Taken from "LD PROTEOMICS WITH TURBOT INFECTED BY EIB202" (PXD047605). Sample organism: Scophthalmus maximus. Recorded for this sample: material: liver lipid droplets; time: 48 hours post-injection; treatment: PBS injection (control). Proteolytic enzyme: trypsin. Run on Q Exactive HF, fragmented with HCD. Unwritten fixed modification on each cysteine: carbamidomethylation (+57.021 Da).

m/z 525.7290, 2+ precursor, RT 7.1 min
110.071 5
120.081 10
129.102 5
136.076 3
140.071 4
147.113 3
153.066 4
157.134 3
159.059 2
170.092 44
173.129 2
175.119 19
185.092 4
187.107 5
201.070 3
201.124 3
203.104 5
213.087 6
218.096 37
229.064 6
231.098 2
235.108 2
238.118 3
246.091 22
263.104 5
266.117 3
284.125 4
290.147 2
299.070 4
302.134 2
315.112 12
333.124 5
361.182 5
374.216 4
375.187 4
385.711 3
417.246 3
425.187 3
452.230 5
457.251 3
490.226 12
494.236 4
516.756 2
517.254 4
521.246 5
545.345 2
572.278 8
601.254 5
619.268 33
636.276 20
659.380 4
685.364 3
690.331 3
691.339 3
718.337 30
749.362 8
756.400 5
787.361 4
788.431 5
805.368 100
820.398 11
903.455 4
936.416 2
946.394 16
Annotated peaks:
175.12,y1
290.15,y2
361.18,y3
490.23,y4
619.27,y5
718.34,y6
805.37,y7
936.42,y8
246.09,b2
333.12,b3
601.25,y5-H2O
787.36,y7-H2O
229.06,b2-NH3
315.11,b3-H2O
218.10,a2
187.11,int. SV
Leading candidate: NMSVEEADR 0.99
PTMs: none; Chemical formula: C40H67N13O18S; Precursor error: -1.3 ppm; Backbone bonds with an ion: 8 of 8; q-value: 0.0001; Order not fixed by the main ion series: none
Probably co-isolated: ETALDM(ox)AQR, charge 2, m/z 525.74; its peaks: b2 231.10, b3 302.13, y3 374.22, y5 636.28, y6 749.36, y7 820.40